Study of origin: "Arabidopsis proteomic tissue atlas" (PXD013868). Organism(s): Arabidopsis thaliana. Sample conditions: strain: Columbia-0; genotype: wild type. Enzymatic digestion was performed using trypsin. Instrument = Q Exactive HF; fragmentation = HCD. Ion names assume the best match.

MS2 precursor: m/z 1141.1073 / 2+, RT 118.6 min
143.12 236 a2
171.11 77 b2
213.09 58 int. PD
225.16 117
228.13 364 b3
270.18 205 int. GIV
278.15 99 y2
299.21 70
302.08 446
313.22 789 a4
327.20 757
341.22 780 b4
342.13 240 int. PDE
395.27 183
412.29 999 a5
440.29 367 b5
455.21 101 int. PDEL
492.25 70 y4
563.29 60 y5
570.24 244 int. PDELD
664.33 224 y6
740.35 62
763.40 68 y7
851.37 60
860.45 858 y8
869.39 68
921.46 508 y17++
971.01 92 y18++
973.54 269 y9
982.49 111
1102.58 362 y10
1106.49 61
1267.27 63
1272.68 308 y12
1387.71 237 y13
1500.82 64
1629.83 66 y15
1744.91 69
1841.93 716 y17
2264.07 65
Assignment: GIGIVPDELDGLELPVTADVMK
Confidence: 99%
Other candidates: none
Theoretical neutral mass: 2280.1923 Da
Intensity explained: 79%
Backbone bonds with an ion: 15 of 21
Observed mass: 2280.200 Da
Residues whose order the peaks leave open: G1-I2, P6-D7, E8-L9, G11-L12, D19-V20, M21-K22